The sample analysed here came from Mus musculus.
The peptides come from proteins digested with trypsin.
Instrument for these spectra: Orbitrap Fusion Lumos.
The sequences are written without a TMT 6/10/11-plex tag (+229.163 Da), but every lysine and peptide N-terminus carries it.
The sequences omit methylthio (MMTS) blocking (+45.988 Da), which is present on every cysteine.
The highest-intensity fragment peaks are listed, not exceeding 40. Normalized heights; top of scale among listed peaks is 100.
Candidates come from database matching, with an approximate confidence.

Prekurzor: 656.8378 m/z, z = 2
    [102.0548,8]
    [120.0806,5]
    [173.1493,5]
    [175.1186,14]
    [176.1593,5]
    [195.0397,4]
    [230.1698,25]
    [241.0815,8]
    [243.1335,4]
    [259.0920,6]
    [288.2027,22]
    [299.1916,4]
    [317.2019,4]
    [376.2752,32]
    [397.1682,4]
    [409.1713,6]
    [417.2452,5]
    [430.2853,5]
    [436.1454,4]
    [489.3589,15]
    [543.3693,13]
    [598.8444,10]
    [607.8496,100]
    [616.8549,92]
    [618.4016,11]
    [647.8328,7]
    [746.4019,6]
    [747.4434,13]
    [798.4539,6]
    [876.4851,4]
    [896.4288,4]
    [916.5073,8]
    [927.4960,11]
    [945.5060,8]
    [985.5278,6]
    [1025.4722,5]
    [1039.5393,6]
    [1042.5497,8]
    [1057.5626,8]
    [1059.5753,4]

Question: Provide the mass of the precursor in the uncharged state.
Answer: 1311.661 Da, calculated as (m/z − 1.00728) × 2.

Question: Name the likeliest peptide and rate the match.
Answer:
- S[Phospho]GLSLEELR 99%

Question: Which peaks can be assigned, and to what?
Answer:
* 175.1186 = y1 +R
* 288.2027 = y2 +L
* 417.2452 = y3 +E
* 746.4019 = y6 +SLE
* 916.5073 = y8 +GL
* 397.1682 = b1 +S[Phospho]
* 896.4288 = b6
* 1025.4722 = b7 +E
* 798.4539 = b6-H3PO4
* 927.4960 = b7-H3PO4
* 607.8496 = p-H3PO4(2+)
* 647.8328 = p-H2O(2+)
* 102.0548 = immonium E
* 230.1698 = intact tag

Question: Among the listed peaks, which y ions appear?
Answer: y1, y2, y3, y6 and y8.